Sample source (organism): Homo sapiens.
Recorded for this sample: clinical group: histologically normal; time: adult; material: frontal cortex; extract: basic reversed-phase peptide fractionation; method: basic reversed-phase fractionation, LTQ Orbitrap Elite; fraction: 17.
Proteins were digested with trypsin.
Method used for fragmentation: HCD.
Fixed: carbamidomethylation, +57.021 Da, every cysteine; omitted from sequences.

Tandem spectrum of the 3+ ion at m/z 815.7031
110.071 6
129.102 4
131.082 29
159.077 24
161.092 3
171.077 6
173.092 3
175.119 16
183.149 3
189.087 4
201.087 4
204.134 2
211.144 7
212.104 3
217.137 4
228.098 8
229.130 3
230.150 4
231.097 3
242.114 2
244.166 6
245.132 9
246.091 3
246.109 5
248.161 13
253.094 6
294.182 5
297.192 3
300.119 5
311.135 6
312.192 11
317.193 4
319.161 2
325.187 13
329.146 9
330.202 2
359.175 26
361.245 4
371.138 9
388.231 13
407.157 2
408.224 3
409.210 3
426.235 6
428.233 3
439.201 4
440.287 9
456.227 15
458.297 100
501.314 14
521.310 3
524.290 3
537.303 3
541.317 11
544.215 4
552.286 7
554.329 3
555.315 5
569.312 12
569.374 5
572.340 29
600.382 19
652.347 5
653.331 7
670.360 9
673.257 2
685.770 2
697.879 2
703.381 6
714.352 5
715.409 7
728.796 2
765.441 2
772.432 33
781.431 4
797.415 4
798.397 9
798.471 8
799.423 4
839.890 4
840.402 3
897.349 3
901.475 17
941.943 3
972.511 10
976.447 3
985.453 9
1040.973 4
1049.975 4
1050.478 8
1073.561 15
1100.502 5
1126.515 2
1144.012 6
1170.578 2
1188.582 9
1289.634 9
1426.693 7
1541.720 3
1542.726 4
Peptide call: SASTESGFHN(+0.98)HTDTAEGDVIAAAR
Chance of being right: 0.99
PTMs: deamidation on N10
Precursor error: +1.4 ppm
Matched intensity: 39%
Bonds covered: 20 of 23
Protein: Amyloid-beta A4 precursor protein-binding family A member 1 (APBA1, Q02410)
Location: 78-101
Precursor neutral mass: 2444.087 Da
Residues whose order the peaks leave open: S1-A2, G7-F8
Fragment annotation: 110.071 (imm. H), 131.082 (a2+), 159.077 (b2+), 175.119 (y1+), 228.098 (b3-H2O+), 229.130 (y2-NH3+), 246.109 (b3+), 317.193 (y3+), 329.146 (b4-H2O+), 388.231 (y4+), 501.314 (y5+), 600.382 (y6+), 715.409 (y7+), 772.432 (y8+), 839.890 (y16++), 901.475 (y9+), 941.943 (y18++), 972.511 (y10+), 976.447 (y19-H2O++), 985.453 (y19++), 1040.973 (y20-H2O++), 1049.975 (y20++), 1050.478 (y20++ M+1), 1073.561 (y11+), 1100.502 (y21++), 1144.012 (y22++), 1170.578 (y12-H2O+), 1188.582 (y12+), 1289.634 (y13+), 1426.693 (y14+), 1541.720 (y15+), 1542.726 (y15+ M+1)